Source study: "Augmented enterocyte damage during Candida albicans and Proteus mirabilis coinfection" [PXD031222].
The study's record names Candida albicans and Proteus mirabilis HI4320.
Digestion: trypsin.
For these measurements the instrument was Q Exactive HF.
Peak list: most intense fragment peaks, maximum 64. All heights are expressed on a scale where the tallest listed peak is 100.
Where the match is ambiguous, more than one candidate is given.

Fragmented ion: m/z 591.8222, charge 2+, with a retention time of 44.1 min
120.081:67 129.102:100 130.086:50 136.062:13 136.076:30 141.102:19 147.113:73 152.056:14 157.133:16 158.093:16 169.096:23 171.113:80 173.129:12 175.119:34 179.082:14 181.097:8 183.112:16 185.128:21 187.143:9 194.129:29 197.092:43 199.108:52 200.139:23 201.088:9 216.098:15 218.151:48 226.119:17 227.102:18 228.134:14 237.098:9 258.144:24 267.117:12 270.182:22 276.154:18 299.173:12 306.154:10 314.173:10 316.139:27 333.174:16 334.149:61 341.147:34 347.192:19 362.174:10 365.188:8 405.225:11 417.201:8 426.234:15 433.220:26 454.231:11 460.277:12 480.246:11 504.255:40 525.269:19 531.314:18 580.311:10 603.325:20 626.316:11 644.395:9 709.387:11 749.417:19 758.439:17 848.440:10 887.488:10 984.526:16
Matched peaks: 129.102 y(1)-H2O, 171.113 a(2), 147.113 y(1), 199.108 b(2), 130.086 y(1)-NH3, 341.147 int. PEN, 258.144 y(2)-H2O, 347.192 y(3), 525.269 int. PENIA, 276.154 y(2), 531.314 y(5), 758.439 y(7), 984.526 y(9), 299.173 int. NIA, 460.277 y(4), 454.231 int. PENI, 887.488 y(8), 314.173 int. LAE, 644.395 y(6), 181.097 b(2)-H2O
Putative IDs:
- PTPENIALAEK [0.99]
PTMs: none
Molecular formula: C52H87N13O18
Calculated mass: 1181.6292 Da
Share of listed intensity explained: 40%
Bonds covered: 9 of 10
Protein: Ancillary SecYEG translocon subunit (PMI1843, B4EZT1)
Position in protein: 67-77
Organism: Proteus mirabilis
Precursor neutral mass: 1181.630 Da
Residues whose order the peaks leave open: P1-T2